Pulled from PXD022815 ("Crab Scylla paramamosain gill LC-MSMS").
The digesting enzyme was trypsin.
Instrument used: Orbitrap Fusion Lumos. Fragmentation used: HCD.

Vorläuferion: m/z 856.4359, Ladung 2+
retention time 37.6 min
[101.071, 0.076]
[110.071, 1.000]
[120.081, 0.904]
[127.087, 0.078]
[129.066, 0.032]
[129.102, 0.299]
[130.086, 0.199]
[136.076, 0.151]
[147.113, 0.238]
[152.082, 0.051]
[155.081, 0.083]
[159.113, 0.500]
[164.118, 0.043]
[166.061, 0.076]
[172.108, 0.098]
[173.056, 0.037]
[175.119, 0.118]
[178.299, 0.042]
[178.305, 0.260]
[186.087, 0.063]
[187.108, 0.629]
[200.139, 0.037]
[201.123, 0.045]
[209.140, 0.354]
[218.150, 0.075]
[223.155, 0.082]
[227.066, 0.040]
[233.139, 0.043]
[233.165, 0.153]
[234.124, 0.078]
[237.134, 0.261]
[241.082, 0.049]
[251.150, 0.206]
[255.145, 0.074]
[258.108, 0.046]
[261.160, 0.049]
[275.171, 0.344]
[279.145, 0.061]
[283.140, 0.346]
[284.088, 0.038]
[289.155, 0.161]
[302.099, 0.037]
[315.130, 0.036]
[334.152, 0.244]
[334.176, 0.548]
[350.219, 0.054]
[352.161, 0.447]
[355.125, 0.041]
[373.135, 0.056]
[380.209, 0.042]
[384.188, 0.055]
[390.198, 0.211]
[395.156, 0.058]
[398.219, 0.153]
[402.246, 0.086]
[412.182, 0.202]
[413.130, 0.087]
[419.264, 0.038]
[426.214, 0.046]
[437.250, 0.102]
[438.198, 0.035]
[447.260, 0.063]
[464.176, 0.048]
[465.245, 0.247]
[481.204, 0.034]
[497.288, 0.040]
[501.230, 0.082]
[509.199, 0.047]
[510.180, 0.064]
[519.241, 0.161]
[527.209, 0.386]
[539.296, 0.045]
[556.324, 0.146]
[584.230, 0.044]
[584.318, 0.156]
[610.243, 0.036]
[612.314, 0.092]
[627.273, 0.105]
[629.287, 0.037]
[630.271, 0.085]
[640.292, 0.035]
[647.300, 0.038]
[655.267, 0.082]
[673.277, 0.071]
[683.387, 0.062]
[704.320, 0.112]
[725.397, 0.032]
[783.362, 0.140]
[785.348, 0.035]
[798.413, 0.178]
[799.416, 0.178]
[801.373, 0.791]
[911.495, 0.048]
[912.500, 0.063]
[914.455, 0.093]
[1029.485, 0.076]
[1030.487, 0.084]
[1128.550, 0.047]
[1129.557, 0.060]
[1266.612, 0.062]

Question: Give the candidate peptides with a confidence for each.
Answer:
1. SVFIHVDIPGQEDGAK (0.99)

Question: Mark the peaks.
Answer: 101.071 is immonium Q, 110.071 is immonium H, 120.081 is immonium F, 127.087 is internal PG-CO, 129.066 is internal GA, 129.102 is y1-H2O+, 130.086 is y1-NH3+, 147.113 is y1+, 155.081 is internal PG, 159.113 is a2+, 173.056 is internal DG, 186.087 is internal GQ, 187.108 is b2+, 200.139 is y2-H2O+, 201.123 is y2-NH3+, 209.140 is internal HV-CO, 218.150 is y2+, 223.155 is internal IH-CO, 233.165 is internal FI-CO, 237.134 is internal HV, 251.150 is internal IH, 258.108 is internal QE, 261.160 is internal FI, 275.171 is y3+, 283.140 is internal PGQ, 284.088 is internal EDG-H2O, 302.099 is internal EDG, 315.130 is internal GQE, 334.176 is b3+, 350.219 is internal IHV, 352.161 is internal HVD, 355.125 is internal QED-H2O, 373.135 is internal QED, 390.198 is y4+, 398.219 is internal FIH, 412.182 is internal PGQE, 419.264 is a4+, 447.260 is b4+, 465.245 is internal IHVD, 497.288 is internal VFIH, 501.230 is y5-H2O+, 519.241 is y5+, 527.209 is internal PGQED, 556.324 is a5+, 584.230 is internal PGQEDG, 584.318 is b5+, 629.287 is y6-H2O+, 630.271 is y6-NH3+, 647.300 is y6+, 683.387 is b6+, 704.320 is y7+, 783.362 is y8-H2O+, 798.413 is b7+, 799.416 is b7+ 13C, 801.373 is y8+, 911.495 is b8+, 914.455 is y9+, 1029.485 is y10+, 1030.487 is y10+ 13C, 1128.550 is y11+, 1129.557 is y11+ 13C

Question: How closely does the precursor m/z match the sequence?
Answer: Calc. m/z 856.4361, error -0.3 ppm.

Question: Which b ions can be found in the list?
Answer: b2, b3, b4, b5, b6, b7 and b8.

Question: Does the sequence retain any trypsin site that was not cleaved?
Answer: Zero.